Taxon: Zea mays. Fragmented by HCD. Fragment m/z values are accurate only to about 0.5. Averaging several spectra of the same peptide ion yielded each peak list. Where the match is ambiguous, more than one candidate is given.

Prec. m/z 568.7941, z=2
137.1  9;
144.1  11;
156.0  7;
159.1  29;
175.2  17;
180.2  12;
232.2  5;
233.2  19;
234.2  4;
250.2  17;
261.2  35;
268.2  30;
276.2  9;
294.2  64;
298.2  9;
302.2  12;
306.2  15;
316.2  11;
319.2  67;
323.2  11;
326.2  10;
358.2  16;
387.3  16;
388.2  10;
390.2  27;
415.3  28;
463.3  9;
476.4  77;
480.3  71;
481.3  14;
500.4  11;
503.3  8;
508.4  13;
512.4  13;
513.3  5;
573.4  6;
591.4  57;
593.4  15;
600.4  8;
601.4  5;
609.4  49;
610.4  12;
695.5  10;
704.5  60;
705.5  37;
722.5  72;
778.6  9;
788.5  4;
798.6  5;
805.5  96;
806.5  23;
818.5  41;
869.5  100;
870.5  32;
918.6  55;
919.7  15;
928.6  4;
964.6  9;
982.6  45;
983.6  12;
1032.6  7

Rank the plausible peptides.
GPIM(ox)IEWFK
Assignment confidence: 0.99

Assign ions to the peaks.
137.1,b2-H2O
159.1,imm. W
250.2,b3-H2O
268.2,b3
276.2,y2-H2O
294.2,y2
387.3,a4
415.3,b4
463.3,y3-NH3
480.3,y3
481.3,y3 13C
500.4,a5
609.4,y4
610.4,y4 13C
722.5,y5
869.5,y6
870.5,y6 13C
982.6,y7
983.6,y7 13C

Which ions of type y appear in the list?
y2, y3, y4, y5, y6 and y7.

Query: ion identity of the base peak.
m/z 869.5 is assigned as y6, that is, the last 6 residues (MIEWFK), charge 1+.

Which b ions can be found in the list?
b3 and b4.

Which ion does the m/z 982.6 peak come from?
The signal at m/z 982.6 corresponds to y7, namely the last 7 residues (IMIEWFK), charge 1+.